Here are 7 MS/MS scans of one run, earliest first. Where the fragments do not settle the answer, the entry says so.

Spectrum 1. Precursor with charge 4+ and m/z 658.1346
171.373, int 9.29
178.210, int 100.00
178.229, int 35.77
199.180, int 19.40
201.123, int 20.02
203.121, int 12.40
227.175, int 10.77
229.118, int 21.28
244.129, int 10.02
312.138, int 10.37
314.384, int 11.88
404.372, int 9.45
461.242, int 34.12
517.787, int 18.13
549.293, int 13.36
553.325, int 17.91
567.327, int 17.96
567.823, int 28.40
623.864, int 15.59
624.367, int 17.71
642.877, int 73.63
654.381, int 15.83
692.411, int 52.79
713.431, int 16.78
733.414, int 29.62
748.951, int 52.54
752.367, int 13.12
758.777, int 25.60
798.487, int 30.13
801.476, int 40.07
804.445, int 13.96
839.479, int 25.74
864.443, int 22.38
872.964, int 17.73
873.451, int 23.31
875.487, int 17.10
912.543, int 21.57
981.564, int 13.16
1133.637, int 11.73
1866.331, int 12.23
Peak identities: y11²⁺ = 642.877, y12²⁺ = 692.411, y13²⁺ = 748.951, b8²⁺ = 461.242, y14²⁺ = 798.487, y22³⁺ = 839.479, y16²⁺ = 912.543, b2 = 229.118, a2 = 201.123, b9²⁺ = 517.787, b10²⁺ = 567.327, b11²⁺ 13C = 624.367, y5 = 713.431, y17³⁺ = 654.381, b11²⁺ = 623.864, b10 = 1133.637, y1-NH3 = 244.129
Interpretation: LDKAQIHDLVLVGGSTRIPKVQK[+114.0429] (prob. 85%)
Mass error: +0.7 ppm | Bond coverage: 10 of 22 | Order taken from the database: K3-I6, G13-I18, P19-K23

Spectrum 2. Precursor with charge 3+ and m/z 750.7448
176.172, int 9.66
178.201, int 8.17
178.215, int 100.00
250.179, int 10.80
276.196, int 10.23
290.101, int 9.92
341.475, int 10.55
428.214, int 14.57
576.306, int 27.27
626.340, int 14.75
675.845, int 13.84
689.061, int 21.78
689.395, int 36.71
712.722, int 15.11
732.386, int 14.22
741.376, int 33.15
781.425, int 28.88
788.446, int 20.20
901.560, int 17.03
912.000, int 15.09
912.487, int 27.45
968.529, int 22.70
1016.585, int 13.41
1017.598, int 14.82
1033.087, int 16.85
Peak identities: y7 = 689.395, b13²⁺ = 781.425, y6 = 576.306, y17²⁺ = 968.529, y9 = 901.560, y16²⁺ = 912.000, y10 = 1016.585
Interpretation: DAKLDK[+114.0429]AQIHDLVLVGGSTR (prob. 90%)
Mass error: -0.1 ppm | Bond coverage: 6 of 19 | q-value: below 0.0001 | Order taken from the database: D1-K3, D5-H10, L12-V13, V15-R20

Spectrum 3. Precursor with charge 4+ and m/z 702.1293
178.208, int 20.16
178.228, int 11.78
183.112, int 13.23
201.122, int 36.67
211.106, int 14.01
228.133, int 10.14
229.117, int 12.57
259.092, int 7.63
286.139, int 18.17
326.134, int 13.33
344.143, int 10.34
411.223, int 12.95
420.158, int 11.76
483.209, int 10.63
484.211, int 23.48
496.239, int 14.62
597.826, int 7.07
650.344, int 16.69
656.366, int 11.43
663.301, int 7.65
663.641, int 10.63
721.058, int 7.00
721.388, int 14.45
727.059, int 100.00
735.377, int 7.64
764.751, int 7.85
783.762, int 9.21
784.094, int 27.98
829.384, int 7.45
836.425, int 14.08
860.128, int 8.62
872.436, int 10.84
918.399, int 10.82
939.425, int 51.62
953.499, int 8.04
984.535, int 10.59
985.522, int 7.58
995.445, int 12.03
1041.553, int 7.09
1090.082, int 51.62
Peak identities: y18³⁺ = 727.059, y18²⁺ = 1090.082, a2 = 201.122, int(DIG) = 286.139, b5-H2O = 496.239, b2-H2O = 211.106, b3-H2O = 326.134, b2 = 229.117, y16³⁺ = 656.366, y6 = 872.436, b3 = 344.143, y20³⁺ = 783.762, y19³⁺ = 764.751, y5 = 735.377, y7 = 985.522, y17²⁺ = 1041.553
Interpretation: EVDIGIPDATGRLEILQIHTK[+114.0429]NMK (prob. 85%) / EVDIGIPDATGRLEILQIHTKNMK[+114.0429] (prob. 5%)
The doubt is over which residue is modified.
Mass error: +0.9 ppm | Bond coverage: 10 of 23 | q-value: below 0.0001 | Order taken from the database: E1-V2, A9-Q17, T20-K24

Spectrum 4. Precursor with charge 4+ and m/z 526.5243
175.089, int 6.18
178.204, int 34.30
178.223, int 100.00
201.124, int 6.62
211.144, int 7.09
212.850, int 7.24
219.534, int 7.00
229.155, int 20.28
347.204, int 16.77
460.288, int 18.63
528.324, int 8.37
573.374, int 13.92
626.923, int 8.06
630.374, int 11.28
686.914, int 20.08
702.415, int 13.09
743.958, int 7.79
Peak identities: y4 = 460.288, y3 = 347.204, y5 = 573.374, y6 = 702.415, a2 = 175.089
Interpretation: AMEGAGTDEK[+114.0429]ALIEILATR (prob. 60%)

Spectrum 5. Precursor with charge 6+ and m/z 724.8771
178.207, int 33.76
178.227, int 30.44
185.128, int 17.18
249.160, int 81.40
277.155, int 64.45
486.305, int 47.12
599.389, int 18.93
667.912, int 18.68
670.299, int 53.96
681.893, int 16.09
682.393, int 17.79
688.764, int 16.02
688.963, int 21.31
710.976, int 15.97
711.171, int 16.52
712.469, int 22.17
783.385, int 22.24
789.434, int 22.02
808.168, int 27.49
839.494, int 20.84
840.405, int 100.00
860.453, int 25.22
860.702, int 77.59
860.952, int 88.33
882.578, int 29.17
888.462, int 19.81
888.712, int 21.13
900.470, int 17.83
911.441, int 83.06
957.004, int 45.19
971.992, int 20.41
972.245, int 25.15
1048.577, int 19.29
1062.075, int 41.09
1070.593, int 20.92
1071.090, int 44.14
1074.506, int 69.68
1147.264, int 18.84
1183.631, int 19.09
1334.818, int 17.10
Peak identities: y7 = 840.405, y8 = 911.441, a2 = 249.160, y9 = 1074.506, b2 = 277.155, y5 = 670.299, y6 = 783.385
Interpretation: YLIATSEQPIAALHRDEWLRPEDLPIK[+114.0429]YAGLSTC[+57.0215]FR (prob. 60%)

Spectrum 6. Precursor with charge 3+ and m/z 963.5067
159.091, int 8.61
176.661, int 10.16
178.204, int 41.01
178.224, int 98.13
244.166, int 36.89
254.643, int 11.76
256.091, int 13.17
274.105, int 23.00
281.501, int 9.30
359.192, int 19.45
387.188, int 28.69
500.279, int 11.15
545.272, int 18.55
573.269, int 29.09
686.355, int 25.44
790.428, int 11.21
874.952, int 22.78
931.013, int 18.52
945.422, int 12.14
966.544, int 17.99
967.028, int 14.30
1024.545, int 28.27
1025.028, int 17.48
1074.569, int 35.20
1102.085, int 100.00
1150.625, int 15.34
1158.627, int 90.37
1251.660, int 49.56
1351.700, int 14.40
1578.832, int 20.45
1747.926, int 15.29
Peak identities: y19²⁺ = 1102.085, y20²⁺ = 1158.627, y21²⁺ = 1251.660, y2 = 244.166, b5 = 573.269, b4 = 387.188, b6 = 686.355, b3 = 274.105, a4 = 359.192, a5 = 545.272, y15²⁺ = 931.013, y14 = 1747.926, b3-H2O = 256.091, imm W = 159.091
Interpretation: GTDLWLGVDALGLNIYEK[+114.0429]DDKLTPK (prob. 55%) / GTDLWLGVDALGLNIYEKDDK[+114.0429]LTPK (prob. 35%)
The doubt is over which residue is modified.

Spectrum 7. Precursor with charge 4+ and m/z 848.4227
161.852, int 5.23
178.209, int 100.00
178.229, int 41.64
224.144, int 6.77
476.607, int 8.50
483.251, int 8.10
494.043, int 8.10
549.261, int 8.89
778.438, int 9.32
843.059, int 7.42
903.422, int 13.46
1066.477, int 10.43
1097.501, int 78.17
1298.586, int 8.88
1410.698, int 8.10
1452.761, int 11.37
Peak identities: y9 = 1097.501, b7 = 903.422, b8 = 1066.477, y9²⁺ = 549.261, y12 = 1410.698
Interpretation: M[+15.9949]K[+114.0429]EIAEAYLGYPVTNAVITVPAYFNDSQR (prob. 60%)

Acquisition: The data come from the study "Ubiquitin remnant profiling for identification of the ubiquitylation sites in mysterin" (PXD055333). The sample material stems from Homo sapiens. Sample conditions: strain: HEK293T; material: cells; genotype: mysterin wild type overexpression; extract: K-ε-GG ubiquitin remnant peptide enrichment. Protein cleavage by trypsin. Spectra were recorded on Orbitrap Fusion Lumos using HCD fragmentation.